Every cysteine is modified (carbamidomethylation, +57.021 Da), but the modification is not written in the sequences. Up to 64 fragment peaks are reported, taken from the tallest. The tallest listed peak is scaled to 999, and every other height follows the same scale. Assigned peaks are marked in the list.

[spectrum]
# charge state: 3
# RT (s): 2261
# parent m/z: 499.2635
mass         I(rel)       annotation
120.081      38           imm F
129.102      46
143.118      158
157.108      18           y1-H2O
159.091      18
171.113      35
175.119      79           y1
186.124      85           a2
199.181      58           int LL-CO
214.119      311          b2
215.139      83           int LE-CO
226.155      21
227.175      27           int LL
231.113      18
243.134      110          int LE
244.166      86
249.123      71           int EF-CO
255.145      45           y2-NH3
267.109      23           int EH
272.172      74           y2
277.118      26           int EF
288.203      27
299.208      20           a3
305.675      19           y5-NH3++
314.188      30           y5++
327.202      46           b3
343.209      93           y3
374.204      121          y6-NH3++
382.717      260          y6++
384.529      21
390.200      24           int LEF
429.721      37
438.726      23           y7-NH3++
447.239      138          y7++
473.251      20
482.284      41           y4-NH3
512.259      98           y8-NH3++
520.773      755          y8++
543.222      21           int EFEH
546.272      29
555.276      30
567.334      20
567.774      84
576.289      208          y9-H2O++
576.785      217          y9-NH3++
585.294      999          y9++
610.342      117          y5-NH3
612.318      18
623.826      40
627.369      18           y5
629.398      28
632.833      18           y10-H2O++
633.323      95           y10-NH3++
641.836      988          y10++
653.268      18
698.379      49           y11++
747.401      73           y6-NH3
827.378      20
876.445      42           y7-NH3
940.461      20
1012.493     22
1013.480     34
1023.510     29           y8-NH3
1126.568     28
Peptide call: [Carbamyl]-GLLEFEHQRAPR [0.99]
PTMs: carbamylation on the N-terminus
Chemical formula: C65H102N22O19
Theoretical neutral mass: 1494.7692 Da
Error: -0.3 ppm
Matched intensity: 86%
Bond coverage: 10 of 11
Protein match: Neutral alpha-glucosidase AB (GANAB, Q14697)
Taxon: Homo sapiens
Order taken from the database: Q8-R9

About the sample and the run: The sample is from Homo sapiens. The sample: clinical group: histologically normal; time: adult; material: natural killer cells; extract: basic reversed-phase peptide fractionation; method: basic reversed-phase fractionation, LTQ Orbitrap Elite; fraction: 09. The proteins underwent trypsin digestion. Spectra were acquired by HCD fragmentation.